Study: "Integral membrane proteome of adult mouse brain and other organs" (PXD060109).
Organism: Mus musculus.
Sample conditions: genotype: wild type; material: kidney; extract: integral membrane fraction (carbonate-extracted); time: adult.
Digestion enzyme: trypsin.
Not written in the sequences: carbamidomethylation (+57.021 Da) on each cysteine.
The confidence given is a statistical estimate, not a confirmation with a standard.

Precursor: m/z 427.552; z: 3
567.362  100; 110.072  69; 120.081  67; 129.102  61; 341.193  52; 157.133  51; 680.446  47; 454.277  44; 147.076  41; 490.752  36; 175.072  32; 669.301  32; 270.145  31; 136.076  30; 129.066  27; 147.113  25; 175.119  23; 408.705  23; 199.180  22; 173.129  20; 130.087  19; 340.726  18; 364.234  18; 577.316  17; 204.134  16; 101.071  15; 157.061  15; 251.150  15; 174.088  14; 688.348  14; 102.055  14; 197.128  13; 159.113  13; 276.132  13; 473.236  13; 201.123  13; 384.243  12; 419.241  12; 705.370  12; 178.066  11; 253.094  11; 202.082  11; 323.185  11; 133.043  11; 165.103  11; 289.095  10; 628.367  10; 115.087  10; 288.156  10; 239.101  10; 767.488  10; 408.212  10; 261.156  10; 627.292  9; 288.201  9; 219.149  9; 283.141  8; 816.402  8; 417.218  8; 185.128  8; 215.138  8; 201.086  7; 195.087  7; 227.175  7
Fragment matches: 101.071 imm Q, 120.081 imm F, 129.102 y1-H2O+, 130.087 y1-NH3+, 147.113 y1+, 174.088 a2+, 202.082 b2+, 261.156 y2+, 283.141 b3-H2O+, 408.705 y7-NH3++, 417.218 y7++, 490.752 y8++, 577.316 y5+, 688.348 y6-NH3+, 705.370 y6+, 816.402 y7-NH3+
Putative IDs:
* NSVFQQGMKNK [99%]
Modified residues: none | Formula: C54H89N17O17S | Calculated mass: 1279.6343 Da | Bonds covered: 7 of 10 | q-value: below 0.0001 | Precursor neutral mass: 1279.634 Da | Residues the ladder does not order: N1-S2, G7-K9